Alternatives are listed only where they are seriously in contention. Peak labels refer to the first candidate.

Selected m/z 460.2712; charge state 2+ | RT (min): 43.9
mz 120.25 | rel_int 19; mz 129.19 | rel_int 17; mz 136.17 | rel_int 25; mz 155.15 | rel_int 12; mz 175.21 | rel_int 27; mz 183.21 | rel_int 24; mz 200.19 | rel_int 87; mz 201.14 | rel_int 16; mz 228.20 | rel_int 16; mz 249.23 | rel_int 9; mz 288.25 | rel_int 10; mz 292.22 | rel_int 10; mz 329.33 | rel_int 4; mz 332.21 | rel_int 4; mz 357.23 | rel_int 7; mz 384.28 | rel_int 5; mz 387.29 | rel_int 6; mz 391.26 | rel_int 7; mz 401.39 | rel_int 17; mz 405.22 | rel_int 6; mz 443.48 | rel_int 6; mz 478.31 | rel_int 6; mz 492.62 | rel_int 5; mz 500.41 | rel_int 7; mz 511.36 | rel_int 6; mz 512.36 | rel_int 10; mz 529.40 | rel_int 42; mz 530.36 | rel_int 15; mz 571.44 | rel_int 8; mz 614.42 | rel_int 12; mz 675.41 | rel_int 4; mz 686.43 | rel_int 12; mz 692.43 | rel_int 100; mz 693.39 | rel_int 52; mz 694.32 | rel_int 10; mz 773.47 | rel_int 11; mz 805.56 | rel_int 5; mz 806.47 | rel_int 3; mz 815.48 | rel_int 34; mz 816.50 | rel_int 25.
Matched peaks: y(1) at 175.21; y(2) at 288.25; y(3) at 401.39; y(4) at 529.40; y(5) at 692.43; y(6) at 805.56; b(2) at 228.20; b(3) at 391.26; y(3)-NH3 at 384.28; y(4)-H2O at 511.36; y(4)-NH3 at 512.36; y(5)-NH3 at 675.41; b(5)-H2O at 614.42; a(2) at 200.19; Y immonium at 136.17; y(4) iso1 at 530.36; y(5) iso1 at 693.39; y(6) iso1 at 806.47
Proposed sequence: NLYQLIR (prob. 99%)
Modified residues: none | Theoretical neutral mass: 918.5287 Da | Error: -0.9 ppm | Share of listed intensity explained: 63% | Bond coverage: 6 of 6 | Observed mass: 918.528 Da | Order not shown by the fragments: none

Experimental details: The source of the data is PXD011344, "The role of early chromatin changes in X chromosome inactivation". The sample comes from Mus musculus. Experimental condition: strain: TX1072 female embryonic stem cell line or derived clone; material: embryonic stem cell nuclear extract; extract: anti-FLAG immunoprecipitation, on-bead digest. The proteins were cleaved with trypsin. Tandem mass spectra were obtained on Orbitrap Fusion by means of HCD fragmentation. Fragment masses are of low resolution, good to about 0.5 m/z.